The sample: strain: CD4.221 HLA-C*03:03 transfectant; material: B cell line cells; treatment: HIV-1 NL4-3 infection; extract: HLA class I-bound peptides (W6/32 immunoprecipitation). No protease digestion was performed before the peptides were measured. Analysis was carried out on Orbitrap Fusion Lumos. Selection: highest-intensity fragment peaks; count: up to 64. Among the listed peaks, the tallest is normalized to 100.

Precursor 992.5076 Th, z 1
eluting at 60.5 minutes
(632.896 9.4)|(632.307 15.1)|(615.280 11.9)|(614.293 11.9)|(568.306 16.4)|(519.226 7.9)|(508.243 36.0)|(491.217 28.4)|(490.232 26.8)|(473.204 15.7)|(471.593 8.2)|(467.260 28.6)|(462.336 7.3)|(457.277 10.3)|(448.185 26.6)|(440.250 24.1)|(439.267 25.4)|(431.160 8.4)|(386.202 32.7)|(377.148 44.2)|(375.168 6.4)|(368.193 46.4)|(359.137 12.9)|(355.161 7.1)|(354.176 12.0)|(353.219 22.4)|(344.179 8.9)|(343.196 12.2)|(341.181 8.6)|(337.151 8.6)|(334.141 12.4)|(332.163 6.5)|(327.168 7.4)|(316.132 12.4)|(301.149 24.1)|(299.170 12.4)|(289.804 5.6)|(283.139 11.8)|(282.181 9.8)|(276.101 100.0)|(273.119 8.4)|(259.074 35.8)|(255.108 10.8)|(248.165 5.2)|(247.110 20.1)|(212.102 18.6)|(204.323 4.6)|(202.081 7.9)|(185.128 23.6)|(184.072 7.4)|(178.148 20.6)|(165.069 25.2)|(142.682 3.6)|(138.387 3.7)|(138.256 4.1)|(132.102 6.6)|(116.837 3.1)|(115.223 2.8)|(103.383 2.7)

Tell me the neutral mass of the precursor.
It is 991.500 Da, since (m/z − 1.00728) × 1 gives that value.

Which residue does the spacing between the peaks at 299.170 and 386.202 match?
The gap is 87.032, which matches serine (S), residue mass 87.032.

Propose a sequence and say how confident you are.
1. LANSVM[Oxidation]QTL, probability 99%

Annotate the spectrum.
mz,ion
132.102,y1
185.128,b2
255.108,int ANS-18
273.119,int ANS
283.139,int NSV-18
299.170,b3
301.149,int NSV
316.132,int SVM[Oxidation]-18
334.141,int SVM[Oxidation]
343.196,y3-18
359.137,int M[Oxidation]QT-18
368.193,b4-18
375.168,int VM[Oxidation]Q
377.148,int M[Oxidation]QT
386.202,b4
448.185,int NSVM[Oxidation]
467.260,b5-18
490.232,y4-18
491.217,y4-17
508.243,y4
568.306,b6-64
614.293,b6-18
615.280,b6-17
632.307,b6

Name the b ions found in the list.
b2, b3, b4 and b6.

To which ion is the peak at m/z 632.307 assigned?
m/z 632.307 is identified as b6, representing the first 6 residues (LANSVM), charge 1+.

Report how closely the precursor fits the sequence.
The theoretical value, m/z 992.5081, yields a relative error of -0.5 ppm.